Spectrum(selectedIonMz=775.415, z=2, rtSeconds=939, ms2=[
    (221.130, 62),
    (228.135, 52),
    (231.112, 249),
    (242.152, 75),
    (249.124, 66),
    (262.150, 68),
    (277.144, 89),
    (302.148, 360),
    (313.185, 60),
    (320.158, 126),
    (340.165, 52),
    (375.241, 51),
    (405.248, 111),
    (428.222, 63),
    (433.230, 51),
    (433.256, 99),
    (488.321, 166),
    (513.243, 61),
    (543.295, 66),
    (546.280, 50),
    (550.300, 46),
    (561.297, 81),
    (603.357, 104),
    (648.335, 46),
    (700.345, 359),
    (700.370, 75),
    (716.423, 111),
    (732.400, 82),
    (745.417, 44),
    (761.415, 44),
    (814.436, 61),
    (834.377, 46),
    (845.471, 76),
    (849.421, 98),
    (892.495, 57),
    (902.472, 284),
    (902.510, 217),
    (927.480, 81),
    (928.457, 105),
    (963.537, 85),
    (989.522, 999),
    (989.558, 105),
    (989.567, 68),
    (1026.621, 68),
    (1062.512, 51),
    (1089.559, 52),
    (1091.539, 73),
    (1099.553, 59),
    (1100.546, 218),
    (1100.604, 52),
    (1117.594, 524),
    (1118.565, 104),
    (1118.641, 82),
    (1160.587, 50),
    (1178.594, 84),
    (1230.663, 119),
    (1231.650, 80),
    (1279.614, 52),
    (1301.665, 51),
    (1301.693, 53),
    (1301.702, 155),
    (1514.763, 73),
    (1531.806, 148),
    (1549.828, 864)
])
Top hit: FTALQSGEIDILSR
Match confidence: 0.99
Formula: C68H112N18O23 | Monoisotopic mass: 1548.8148 Da | Explained intensity: 61% | Observed mass: 1548.815 Da | Order not fixed by the main ion series: F1-T2, S13-R14
Peak annotations: a2 = 221.13, b2-H2O = 231.11, internal LQ = 242.15, b2 = 249.12, y2 = 262.15, b3-H2O = 302.15, internal ALQ = 313.19, b3 = 320.16, y3 = 375.24, y4 = 488.32, b5-H2O = 543.30, y10-H2O(2+) = 550.30, b5 = 561.30, y5 = 603.36, b6 = 648.34, y6 = 716.42, y7 = 845.47, y8 = 902.51, y9 = 989.52, b10 = 1062.51, y10-H2O = 1099.55, y10-NH3 = 1100.55, y10 = 1117.59, y11 = 1230.66, y12 = 1301.70, precursor = 1549.83

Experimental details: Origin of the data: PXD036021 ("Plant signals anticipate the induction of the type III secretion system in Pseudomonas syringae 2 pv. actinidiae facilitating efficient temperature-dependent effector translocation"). Organism(s): Pseudomonas syringae. The digestion used trypsin. What were the spectra measured on? TripleTOF 5600.